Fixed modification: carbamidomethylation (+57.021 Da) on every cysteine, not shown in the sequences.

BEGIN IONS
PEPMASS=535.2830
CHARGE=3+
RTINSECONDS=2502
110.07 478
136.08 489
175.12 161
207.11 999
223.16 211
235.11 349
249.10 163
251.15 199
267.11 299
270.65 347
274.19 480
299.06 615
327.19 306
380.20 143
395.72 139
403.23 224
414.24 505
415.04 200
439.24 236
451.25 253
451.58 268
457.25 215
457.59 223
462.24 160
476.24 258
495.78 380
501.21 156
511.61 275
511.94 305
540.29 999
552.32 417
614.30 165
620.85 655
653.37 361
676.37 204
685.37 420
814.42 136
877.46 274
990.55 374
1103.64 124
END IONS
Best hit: AYEHILSHLHEVR
Probability correct: 99%
Modified residues: none
Calculated mass: 1602.8267 Da
Protein's organism: Homo sapiens
Observed mass: 1602.827 Da
Fragment matches:
a2	207.11
y4	540.29
y10^2	620.85
y10^3	414.24
immonium Y	136.08
y2	274.19
immonium H	110.07
y11^2	685.37
y9^2	552.32
y8^2	495.78
y8	990.55
y5	653.37
b2	235.11
y4^2	270.65
y5^2	327.19
y12^3 13C	511.94
int EH	267.11
y12^3	511.61
y7	877.46
b8^2	476.24
y7^2	439.24
y3	403.23
y11^3 13C	457.59
y11^3	457.25
int HI-CO	223.16
y11-H2O^2	676.37
int HI	251.15
b5	614.30
int EH-H2O	249.10
y1	175.12
b4	501.21
int EHI	380.20
y6^2	395.72
b7	814.42
y9	1103.64

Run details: Sample source (organism): Homo sapiens. How were the ions fragmented? By HCD.